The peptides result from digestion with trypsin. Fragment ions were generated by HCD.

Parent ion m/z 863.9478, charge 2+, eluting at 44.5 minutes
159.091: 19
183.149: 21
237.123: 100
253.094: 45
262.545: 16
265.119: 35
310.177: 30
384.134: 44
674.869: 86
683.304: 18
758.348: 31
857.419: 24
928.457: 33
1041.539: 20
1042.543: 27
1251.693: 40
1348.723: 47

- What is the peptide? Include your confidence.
  TYNPPLIAVWDFYK, secure, 99%

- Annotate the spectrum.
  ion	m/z
y2	310.18
y5	758.35
y6	857.42
y7	928.46
y8	1041.54
y10	1251.69
y11	1348.72
y11 2+	674.87
b2	265.12
a2	237.12
immonium W	159.09

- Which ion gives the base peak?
  m/z 237.123 is assigned as a2, that is, the first 2 residues (TY), charge 1+, minus CO.

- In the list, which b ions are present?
  b2.

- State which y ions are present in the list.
  y2, y5, y6, y7, y8, y10 and y11.

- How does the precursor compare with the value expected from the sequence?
  We calculate m/z 863.9456, so the error is +2.5 ppm.